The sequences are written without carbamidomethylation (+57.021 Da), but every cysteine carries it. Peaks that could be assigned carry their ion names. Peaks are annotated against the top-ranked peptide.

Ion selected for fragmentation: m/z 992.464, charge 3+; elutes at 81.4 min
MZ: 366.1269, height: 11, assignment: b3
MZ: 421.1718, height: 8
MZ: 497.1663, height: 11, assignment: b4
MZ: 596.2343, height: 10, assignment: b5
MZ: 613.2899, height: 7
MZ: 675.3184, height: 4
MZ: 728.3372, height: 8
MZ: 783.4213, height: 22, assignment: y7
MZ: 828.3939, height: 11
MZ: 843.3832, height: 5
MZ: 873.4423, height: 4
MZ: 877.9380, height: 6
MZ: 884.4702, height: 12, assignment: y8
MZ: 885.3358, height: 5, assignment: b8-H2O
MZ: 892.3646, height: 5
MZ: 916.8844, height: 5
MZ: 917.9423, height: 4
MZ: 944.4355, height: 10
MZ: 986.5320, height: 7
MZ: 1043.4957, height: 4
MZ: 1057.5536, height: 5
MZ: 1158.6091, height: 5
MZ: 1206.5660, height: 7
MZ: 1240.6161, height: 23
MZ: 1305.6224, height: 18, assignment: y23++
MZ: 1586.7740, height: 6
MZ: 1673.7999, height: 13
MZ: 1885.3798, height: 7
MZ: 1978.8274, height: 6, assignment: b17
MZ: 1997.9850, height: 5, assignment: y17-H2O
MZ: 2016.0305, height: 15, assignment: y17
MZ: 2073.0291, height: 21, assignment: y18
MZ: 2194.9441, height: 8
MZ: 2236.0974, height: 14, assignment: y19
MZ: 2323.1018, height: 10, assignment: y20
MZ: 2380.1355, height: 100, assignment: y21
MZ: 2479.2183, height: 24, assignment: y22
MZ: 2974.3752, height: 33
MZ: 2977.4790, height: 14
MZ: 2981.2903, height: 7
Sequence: SDYMVGSYGPRPNEYDFLTPLEEAPK
How sure: probable
PTMs: none | Monoisotopic mass: 2974.3695 Da | Intensity explained: 57% | Cleavages seen: 10 of 25 | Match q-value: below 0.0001 | Observed mass: 2974.370 Da
Probably co-isolated: DIQNAASQQFNENAADVTALQEQLEAR, charge 3, m/z 992.14; its peaks: b6 613.2899, y7 873.4423, y9 1057.5536, y10 1158.6091

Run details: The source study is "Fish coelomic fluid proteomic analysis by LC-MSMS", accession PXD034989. Digestion: trypsin. What were the spectra measured on? timsTOF Pro.